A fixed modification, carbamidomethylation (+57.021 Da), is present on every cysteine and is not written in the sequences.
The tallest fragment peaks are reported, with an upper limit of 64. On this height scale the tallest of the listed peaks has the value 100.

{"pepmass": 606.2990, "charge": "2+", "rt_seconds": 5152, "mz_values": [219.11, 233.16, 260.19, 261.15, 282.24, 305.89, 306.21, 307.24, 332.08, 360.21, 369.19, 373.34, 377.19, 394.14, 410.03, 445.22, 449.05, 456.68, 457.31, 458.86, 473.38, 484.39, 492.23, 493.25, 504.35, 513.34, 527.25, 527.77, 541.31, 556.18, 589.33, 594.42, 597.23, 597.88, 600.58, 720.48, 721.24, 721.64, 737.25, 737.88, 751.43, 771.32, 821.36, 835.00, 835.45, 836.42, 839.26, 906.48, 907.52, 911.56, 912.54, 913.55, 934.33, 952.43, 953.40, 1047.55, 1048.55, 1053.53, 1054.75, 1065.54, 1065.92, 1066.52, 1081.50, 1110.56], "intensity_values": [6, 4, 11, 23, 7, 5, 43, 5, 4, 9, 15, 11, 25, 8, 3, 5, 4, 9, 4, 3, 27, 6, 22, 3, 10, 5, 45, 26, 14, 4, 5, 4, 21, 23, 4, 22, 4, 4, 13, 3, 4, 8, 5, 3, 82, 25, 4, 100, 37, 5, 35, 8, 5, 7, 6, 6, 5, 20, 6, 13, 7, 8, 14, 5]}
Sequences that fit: {"TGFADDTMLLK": "near certain"}
Modifications: none | Monoisotopic mass: 1210.5904 Da | Intensity explained: 60% | Cleavages seen: 9 of 10 | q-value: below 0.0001
Identified fragments:
260.19	y2
306.21	b3
373.34	y3
377.19	b4
492.23	b5
493.25	b5 13C
504.35	y4
527.25	y9++
589.33	b6-H2O
597.23	p-H2O++
720.48	y6
821.36	b8-H2O
835.45	y7
836.42	y7 13C
839.26	b8
906.48	y8
907.52	y8 13C
934.33	b9-H2O
952.43	b9
1047.55	b10-H2O
1048.55	b10-H2O 13C
1053.53	y9
1065.54	b10
1110.56	y10

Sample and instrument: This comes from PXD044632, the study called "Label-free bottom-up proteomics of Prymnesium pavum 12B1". Sample origin: Prymnesium parvum. The protein sample was treated with trypsin for digestion. Mass spectrometer: Orbitrap Fusion. Fragmentation method: CID. Fragment tolerance: 0.5 m/z.